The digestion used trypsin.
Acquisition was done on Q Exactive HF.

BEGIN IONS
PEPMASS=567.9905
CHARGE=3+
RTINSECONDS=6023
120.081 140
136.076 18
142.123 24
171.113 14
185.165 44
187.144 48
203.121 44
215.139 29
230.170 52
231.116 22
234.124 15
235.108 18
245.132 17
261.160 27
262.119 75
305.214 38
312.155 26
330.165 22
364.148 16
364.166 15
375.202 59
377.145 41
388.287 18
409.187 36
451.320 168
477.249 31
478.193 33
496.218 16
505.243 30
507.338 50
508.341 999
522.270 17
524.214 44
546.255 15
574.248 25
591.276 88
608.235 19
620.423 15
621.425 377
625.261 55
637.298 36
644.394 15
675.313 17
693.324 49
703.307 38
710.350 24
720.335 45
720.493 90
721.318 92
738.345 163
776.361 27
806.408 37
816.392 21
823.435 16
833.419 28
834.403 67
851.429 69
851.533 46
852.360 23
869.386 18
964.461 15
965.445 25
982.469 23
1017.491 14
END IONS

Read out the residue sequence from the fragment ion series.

The precursor is at m/z 567.9905, its charge is 3+, and its neutral mass is 1700.950 Da.

The y-ion series, read from the C-terminus, with a start of 19.018 (water plus a proton):
y1 451.320: +432.302 = K(+304.21)
y2 508.341: +57.021 = G
y3 621.425: +113.084 = L/I
y4 720.493: +99.068 = V
y5 851.533: +131.040 = M
Whole peptide (MH+) minus the last y ion: 850.42 = residues not identified by this step

b ladder from the N-terminus, baseline proton = 1.007:
b2 215.139: +214.132 = a gap that could be L/I + T
b3 330.165: +115.026 = D
b5 591.276: +261.111 = a gap that could be F + N
b6 738.345: +147.069 = F
b7 851.429: +113.084 = L/I
b8 982.469: +131.040 = M

Together the steps give [214.132 Da]D[261.111 Da]FLMVLGK(+304.21), with each open stretch written as its mass. Mass does not tell L from I, so L stands for either.

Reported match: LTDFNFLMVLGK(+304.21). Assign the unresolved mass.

The gap of 214.132 is LT, calculated 214.132.
The gap of 261.111 is FN, calculated 261.111.
Whole peptide: calculated 1700.950 Da, measured 1700.950.

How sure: 0.99
Fragment ions:
m/z 120.081: Imm-F
m/z 171.113: int. LG
m/z 187.144: a2
m/z 203.121: int. MV-CO
m/z 215.139: b2
m/z 231.116: int. MV
m/z 234.124: int. FN-CO
m/z 245.132: int. LM
m/z 261.160: int. FL
m/z 262.119: int. FN
m/z 305.214: cleaved tag
m/z 312.155: b3-H2O
m/z 330.165: b3
m/z 364.148: int. TDF
m/z 375.202: int. NFL
m/z 377.145: int. DFN
m/z 409.187: int. FNF
m/z 451.320: y1
m/z 478.193: int. TDFN
m/z 508.341: y2
m/z 522.270: int. FNFL
m/z 524.214: int. DFNF
m/z 574.248: b5-NH3
m/z 591.276: b5
m/z 621.425: y3
m/z 710.350: a6
m/z 720.335: b6-H2O
m/z 720.493: y4
m/z 721.318: b6-NH3
m/z 738.345: b6
m/z 823.435: a7
m/z 833.419: b7-H2O
m/z 834.403: b7-NH3
m/z 851.429: b7
m/z 851.533: y5
m/z 964.461: b8-H2O
m/z 965.445: b8-NH3
m/z 982.469: b8